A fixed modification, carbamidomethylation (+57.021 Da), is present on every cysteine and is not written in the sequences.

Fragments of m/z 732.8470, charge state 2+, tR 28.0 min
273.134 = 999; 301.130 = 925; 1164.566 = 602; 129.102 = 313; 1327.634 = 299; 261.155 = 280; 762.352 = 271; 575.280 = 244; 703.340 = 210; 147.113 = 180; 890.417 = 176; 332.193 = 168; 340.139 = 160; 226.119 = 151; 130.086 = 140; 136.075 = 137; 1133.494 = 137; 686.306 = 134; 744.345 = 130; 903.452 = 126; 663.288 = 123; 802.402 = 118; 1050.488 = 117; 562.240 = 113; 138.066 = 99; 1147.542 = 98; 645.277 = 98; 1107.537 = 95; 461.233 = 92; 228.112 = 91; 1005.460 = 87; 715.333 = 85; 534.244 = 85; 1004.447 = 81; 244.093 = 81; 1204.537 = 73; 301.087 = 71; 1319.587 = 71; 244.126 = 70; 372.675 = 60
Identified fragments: y1 +K at 147.113 | y2 +N at 261.155 | y3 +A at 332.193 | y4 +E at 461.233 | y5 +N at 575.280 | y6 +Q at 703.340 | y7 +V at 802.402 | y8 +T at 903.452 | y10 +GF at 1107.537 | y11 +G at 1164.566 | y12 +Y at 1327.634 | b2 +HY at 301.130 | b5 +GGF at 562.240 | b6 +T at 663.288 | b7 +V at 762.352 | b8 +Q at 890.417 | b9 +N at 1004.447 | b10 +E at 1133.494 | b11 +A at 1204.537 | y1-H2O at 129.102 | y1-NH3 at 130.086 | y2-NH3 at 244.126 | y6-NH3 at 686.306 | y11-NH3 at 1147.542 | b3-H2O at 340.139 | b6-H2O at 645.277 | b7-H2O at 744.345 | b7-H2O++ at 372.675 | a2 at 273.134 | a5 at 534.244 | int(NE) at 244.093 | Y immonium at 136.075
Candidate: HYGGFTVQNEANK, almost certain
Intensity explained: 90%
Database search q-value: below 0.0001
Source protein: Fibrinogen beta chain (FGB, P02675)
Organism: Homo sapiens

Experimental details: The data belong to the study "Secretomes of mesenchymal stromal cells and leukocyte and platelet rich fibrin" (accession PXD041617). The analysed material came from Homo sapiens. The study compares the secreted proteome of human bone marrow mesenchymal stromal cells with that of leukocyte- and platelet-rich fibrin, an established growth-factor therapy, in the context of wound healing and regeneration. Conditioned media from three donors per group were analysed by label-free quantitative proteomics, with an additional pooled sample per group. Experimental condition: material: L-PRF conditioned medium; extract: conditioned medium, 3 kDa ultrafiltration. Peptides were produced with trypsin as the protease. Instrument: LTQ Orbitrap Elite (fragmentation by HCD).